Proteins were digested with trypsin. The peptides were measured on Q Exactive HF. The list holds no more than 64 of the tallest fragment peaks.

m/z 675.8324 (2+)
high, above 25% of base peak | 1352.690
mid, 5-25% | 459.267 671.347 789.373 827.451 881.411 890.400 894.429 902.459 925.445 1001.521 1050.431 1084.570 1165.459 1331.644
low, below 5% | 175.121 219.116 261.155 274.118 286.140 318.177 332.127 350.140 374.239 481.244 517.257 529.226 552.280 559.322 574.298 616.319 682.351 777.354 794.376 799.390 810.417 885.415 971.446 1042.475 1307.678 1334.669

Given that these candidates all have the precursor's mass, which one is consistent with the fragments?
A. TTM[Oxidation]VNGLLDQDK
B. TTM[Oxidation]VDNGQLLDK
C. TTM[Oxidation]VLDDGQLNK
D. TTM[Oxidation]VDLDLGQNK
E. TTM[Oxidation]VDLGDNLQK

Candidate C: TTM[Oxidation]VLDDGQLNK.

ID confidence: 0.99
Peak annotations: 261.155 -> y2, 286.140 -> b3-CH4SO, 332.127 -> b3-H2O, 350.140 -> b3, 374.239 -> y3, 559.322 -> y5, 789.373 -> y7, 885.415 -> y8-NH3, 902.459 -> y8, 1001.521 -> y9